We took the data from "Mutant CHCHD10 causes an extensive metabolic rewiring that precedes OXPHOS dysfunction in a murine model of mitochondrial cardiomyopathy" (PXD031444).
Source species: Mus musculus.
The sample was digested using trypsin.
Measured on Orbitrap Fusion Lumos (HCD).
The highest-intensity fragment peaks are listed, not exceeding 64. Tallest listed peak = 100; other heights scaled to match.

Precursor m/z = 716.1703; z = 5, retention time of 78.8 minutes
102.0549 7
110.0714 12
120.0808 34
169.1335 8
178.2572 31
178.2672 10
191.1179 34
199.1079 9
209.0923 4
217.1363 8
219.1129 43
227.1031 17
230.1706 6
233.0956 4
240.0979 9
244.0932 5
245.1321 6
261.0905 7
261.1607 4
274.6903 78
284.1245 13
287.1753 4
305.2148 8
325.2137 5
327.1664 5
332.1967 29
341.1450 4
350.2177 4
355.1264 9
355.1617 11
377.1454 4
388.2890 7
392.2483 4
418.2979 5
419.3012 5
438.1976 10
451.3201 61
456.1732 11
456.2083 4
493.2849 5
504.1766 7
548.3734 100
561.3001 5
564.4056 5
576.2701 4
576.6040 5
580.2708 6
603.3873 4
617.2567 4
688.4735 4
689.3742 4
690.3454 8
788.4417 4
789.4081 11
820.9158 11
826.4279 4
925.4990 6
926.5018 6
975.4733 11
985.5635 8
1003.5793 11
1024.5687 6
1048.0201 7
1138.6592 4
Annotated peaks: 102.0549: imm. E | 110.0714: imm. H | 120.0808: imm. F | 191.1179: a2 | 199.1079: int. TP | 209.0923: int. PE-18 | 217.1363: int. LM-28 | 219.1129: b2 | 227.1031: int. PE | 233.0956: int. ME-28 | 244.0932: int. QD | 245.1321: int. LM | 261.0905: int. ME | 261.1607: int. FL | 274.6903: y2(2+) | 284.1245: int. PEG | 305.2148: tag ion | 325.2137: y3(2+) | 327.1664: int. GATP | 332.1967: b3 | 341.1450: int. QDP | 350.2177: int. LHV | 355.1617: int. PEGA | 377.1454: int. NDF | 451.3201: y1 | 456.1732: int. DPEN | 456.2083: int. PEGAT | 493.2849: y7-18(2+) | 504.1766: int. MEQD | 548.3734: y2 | 985.5635: y7-18 | 1003.5793: y7
Best candidate: AFLMEQDPENDFLVTSHIHLHVPEGATPK(tmtpro)
Probability: 60%
Also possible: other, 40%
Measured neutral mass: 3575.815 Da